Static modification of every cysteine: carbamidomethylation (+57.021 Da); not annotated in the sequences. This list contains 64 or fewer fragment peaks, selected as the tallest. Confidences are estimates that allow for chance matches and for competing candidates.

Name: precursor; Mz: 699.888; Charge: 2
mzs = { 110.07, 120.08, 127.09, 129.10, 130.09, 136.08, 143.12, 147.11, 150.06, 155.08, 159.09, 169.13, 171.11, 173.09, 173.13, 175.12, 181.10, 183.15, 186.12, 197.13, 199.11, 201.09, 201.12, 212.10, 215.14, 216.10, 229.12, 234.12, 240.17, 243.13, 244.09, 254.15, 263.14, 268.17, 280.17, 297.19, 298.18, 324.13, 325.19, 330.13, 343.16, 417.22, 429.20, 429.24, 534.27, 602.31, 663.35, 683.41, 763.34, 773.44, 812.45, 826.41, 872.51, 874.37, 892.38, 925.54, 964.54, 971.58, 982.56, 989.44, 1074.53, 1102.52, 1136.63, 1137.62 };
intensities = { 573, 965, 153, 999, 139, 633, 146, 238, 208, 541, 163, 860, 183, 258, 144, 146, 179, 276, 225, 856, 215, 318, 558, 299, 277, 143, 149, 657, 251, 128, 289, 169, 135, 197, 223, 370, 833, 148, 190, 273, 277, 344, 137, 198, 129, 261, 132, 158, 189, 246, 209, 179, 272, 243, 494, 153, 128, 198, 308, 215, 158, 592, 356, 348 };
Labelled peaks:
150.06,y1
263.14,y2
417.22,y4
683.41,b7
812.45,b8
925.54,b9
964.54,b10-H2O
982.56,b10
1136.63,b12
Candidate: TGKPLSVELGPGIM
Assignment confidence: probable
Could also be: none found
Modified residues: none; Monoisotopic mass: 1397.7588 Da; Matched intensity: 10%; Cleavages seen: 6 of 13; Source protein: V-type proton ATPase catalytic subunit A (ATP6V1A, P31404); Protein positions: 82-95; Species: Bos taurus; Neutral mass: 1397.761 Da; Termini: one end was not made by the enzyme

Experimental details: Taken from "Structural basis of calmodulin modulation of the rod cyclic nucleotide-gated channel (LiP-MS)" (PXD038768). Source organism: Bos taurus. Sample conditions: material: rod outer segment membranes. The proteins were cleaved with trypsin. MS/MS on Orbitrap Exploris 480, fragmentation by HCD.